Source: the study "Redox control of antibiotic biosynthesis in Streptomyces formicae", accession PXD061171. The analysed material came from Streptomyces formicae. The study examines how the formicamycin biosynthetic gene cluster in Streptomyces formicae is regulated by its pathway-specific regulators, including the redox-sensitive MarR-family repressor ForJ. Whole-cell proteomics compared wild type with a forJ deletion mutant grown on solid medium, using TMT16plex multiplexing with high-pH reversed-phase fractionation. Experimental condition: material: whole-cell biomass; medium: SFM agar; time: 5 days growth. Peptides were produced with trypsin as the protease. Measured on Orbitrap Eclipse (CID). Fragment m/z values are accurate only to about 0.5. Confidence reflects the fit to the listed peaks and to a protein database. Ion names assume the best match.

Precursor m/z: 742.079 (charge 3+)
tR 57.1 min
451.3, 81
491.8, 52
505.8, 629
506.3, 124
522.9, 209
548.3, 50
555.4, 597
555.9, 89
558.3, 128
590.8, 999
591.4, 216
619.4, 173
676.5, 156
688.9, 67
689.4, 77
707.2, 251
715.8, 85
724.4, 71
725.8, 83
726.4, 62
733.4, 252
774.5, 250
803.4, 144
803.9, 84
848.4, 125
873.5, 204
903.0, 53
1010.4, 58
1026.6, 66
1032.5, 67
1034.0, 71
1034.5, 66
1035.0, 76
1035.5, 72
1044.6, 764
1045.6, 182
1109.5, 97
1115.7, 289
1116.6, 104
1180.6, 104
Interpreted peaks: {"y1": 451.3, "y3": 619.4, "y5": 733.4, "y6": 848.4, "y8": 1044.6, "y8 2+": 522.9, "y9": 1115.7, "y9 2+": 558.3, "y12 2+": 725.8, "y16 2+": 903.0, "b3": 548.3, "b5": 774.5, "b6": 873.5, "b7": 1010.4, "b7 2+": 505.8, "b8": 1109.5, "b8 2+": 555.4, "b9": 1180.6, "b9 2+": 590.8, "b11 2+": 688.9, "b14 2+": 803.4, "y8-H2O": 1026.6, "y4 or y11 2+": 676.5, "y8 M+1": 1045.6, "y9 M+1": 1116.6}
Leading candidate: [+304.2071]-DGAPEVHVAPVDGGPAK[+304.2071]
Reliability: 99%
Also possible: none in contention
Modified residues: a TMTpro tag on the N-terminus and a TMTpro tag on K17 | Calculated monoisotopic mass: 2223.2145 Da | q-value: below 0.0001 | Protein match: Tricorn protease homolog (KY5_2665c, A0A291Q885) | Protein positions: 67-83 | Protein's organism: Streptomyces formicae | Precursor neutral mass: 2223.215 Da